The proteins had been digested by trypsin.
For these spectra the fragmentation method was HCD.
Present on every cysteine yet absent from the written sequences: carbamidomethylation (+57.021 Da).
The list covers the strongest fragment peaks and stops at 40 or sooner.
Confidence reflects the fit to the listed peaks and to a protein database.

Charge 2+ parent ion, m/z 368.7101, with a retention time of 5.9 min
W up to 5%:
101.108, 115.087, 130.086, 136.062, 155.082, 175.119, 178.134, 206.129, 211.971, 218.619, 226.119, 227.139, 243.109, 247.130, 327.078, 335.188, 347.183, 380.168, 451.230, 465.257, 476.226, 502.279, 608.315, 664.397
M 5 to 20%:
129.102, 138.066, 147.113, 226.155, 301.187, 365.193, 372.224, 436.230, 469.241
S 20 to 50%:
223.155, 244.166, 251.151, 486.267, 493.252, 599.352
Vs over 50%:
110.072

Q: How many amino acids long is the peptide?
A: Peptide length = 7 residues.

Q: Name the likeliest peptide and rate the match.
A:
1) HINAGPK (very strong, 99%)

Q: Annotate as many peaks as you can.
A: imm H 110.072 | y6 599.352 | a2 223.155 | b5 493.252 | y5 486.267 | y2 244.166 | b2 251.151 | y1-18 129.102 | y3 301.187 | y2-18 226.155 | y1 147.113 | b4 436.230 | y4 372.224 | b3 365.193 | y5-17 469.241 | b3-18 347.183 | a5 465.257 | y1-17 130.086 | int AGP 226.119 | b5(2+) 247.130 | b5-17 476.226 | int GP 155.082 | y2-17 227.139 | b4(2+) 218.619 | imm K 101.108 | int NAG 243.109

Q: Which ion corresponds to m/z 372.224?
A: The peak at m/z 372.224 is assigned to y4, which represents the last 4 residues (AGPK), charge 1+.

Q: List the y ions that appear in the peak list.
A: y1, y2, y3, y4, y5 and y6.